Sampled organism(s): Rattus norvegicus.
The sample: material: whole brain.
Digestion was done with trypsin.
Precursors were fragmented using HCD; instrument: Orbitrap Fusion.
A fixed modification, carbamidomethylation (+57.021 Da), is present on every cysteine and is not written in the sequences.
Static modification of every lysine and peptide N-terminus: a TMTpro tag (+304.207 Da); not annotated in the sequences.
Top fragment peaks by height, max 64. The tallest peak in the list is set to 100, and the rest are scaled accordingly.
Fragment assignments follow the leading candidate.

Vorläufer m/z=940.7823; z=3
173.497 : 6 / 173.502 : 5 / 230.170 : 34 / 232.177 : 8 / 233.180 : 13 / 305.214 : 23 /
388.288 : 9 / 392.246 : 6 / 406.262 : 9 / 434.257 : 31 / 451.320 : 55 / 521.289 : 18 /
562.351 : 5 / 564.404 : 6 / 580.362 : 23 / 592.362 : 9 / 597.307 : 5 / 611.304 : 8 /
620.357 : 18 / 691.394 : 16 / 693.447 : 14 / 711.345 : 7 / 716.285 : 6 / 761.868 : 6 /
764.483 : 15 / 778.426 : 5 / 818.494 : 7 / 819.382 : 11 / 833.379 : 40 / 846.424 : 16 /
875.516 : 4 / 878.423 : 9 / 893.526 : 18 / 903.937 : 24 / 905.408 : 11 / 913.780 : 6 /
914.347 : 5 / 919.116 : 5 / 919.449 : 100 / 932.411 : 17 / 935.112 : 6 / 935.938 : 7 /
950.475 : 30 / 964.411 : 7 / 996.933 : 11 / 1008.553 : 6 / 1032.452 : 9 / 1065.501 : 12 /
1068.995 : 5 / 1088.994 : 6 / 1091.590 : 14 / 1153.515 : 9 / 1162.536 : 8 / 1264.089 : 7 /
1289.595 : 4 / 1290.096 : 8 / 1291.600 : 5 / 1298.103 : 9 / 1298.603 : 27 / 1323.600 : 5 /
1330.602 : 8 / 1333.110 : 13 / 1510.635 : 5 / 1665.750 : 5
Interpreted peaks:
451.32,y1 +K
580.36,y2 +E
693.45,y3 +L
764.48,y4 +A
893.53,y5 +E
1008.55,y6 +D
878.42,y12++
935.94,y13++ +D
434.26,b1 +E
521.29,b2 +S
620.36,b3 +V
691.39,b4 +A
778.43,b5 +S
950.48,b7 +GD
1065.50,b8 +D
611.30,b9++ +R
711.35,b11++ +AE
1665.75,b13 +ED
833.38,b13++
964.41,b15++ +M[Oxidation]D
562.35,y2-H2O
875.52,y5-H2O
1091.59,y7-CH4SO
846.42,y12-CH4SO++
903.94,y13-CH4SO++
406.26,a1
592.36,a3
919.45,p-CH4SO+++
935.11,p-NH3+++
305.21,whole tag
Top candidate: ESVASGDDRAEEDM[Oxidation]DEALEK
Confidence in the match: near certain, 99%
Elemental formula: C102[13C]14H188N26[15N]4O48S; Precursor error: -0.5 ppm; Matched intensity: 64%; Bond coverage: 16 of 19; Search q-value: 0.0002